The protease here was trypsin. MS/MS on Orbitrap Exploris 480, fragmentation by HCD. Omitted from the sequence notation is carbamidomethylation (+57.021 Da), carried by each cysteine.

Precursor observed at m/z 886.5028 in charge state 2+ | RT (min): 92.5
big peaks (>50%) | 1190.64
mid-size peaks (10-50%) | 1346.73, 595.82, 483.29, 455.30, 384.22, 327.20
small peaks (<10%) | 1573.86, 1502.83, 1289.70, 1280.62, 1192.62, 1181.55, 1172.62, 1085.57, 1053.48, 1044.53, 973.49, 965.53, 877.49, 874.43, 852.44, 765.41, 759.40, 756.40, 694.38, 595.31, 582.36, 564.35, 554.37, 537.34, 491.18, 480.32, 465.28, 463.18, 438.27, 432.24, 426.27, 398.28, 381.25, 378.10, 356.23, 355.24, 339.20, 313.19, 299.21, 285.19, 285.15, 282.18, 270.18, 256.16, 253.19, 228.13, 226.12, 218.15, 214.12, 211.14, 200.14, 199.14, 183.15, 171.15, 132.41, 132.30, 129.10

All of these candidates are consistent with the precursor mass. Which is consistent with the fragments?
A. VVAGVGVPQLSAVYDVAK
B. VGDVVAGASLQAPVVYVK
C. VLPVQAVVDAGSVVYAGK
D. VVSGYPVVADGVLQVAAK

A.

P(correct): 0.99
Peak identities:
- y1-18, 129.10
- a2, 171.15
- b2, 199.14
- y2-18, 200.14
- internal GVG, 214.12
- y2, 218.15
- internal PQ, 226.12
- internal VAG, 228.13
- internal VGV, 256.16
- b3, 270.18
- internal AGVG, 285.15
- y3-18, 299.21
- internal GVGV, 313.19
- b4, 327.20
- internal PQL, 339.20
- a5, 398.28
- b5, 426.27
- y4, 432.24
- internal VPQL, 438.27
- a6, 455.30
- b6-18, 465.28
- b6, 483.29
- a7, 554.37
- b7-18, 564.35
- b7, 582.36
- y5, 595.31
- y11^2, 595.82
- y6, 694.38
- y7, 765.41
- y8, 852.44
- p-18^2, 877.49
- y9, 965.53
- y11-18, 1172.62
- y11, 1190.64
- y12, 1289.70
- y13, 1346.73
- y15, 1502.83
- y16, 1573.86
Likely interfering peptide: M(ox)DDIVQFDFPTDSPK (2+), giving b3 378.10, b4 491.18, y9 1053.48, y10 1181.55, y11 1280.62